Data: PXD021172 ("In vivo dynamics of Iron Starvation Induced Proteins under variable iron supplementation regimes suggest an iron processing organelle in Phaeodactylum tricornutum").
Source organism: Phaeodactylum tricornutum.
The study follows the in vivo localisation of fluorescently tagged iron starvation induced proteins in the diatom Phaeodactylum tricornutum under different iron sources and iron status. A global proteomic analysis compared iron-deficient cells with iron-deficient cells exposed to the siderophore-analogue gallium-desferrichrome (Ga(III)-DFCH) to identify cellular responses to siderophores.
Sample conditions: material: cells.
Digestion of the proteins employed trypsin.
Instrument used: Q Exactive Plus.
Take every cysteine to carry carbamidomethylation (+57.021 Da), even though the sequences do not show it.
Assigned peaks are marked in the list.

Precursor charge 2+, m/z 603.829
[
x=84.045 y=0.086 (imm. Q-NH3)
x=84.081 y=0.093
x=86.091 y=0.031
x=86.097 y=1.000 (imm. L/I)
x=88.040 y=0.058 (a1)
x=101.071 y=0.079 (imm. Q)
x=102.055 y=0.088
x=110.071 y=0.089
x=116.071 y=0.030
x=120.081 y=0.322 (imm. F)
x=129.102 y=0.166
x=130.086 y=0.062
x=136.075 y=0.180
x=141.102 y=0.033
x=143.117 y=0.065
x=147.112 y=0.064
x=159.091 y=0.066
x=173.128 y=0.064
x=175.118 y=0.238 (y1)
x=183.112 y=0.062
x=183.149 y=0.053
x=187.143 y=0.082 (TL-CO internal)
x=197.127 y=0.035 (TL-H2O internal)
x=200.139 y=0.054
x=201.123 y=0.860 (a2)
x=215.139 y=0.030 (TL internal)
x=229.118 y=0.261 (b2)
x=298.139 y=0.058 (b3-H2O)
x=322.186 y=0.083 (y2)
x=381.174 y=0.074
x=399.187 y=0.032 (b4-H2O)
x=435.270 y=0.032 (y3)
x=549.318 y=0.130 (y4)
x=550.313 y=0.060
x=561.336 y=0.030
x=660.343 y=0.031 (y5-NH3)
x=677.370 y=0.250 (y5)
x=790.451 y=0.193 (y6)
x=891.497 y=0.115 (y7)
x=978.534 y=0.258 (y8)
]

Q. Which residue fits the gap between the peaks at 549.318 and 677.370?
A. The observed gap, 128.052, agrees with the residue mass of glutamine (Q), 128.059.

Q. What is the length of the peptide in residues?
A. The peptide has 10 residues.

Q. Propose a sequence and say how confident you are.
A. DLSTLQNLFR
Probability correct: 0.99

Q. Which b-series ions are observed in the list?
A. b2.

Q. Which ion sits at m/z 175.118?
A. That peak, m/z 175.118, is y1: the last residue (R), charge 1+.

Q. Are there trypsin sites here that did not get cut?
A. There are none.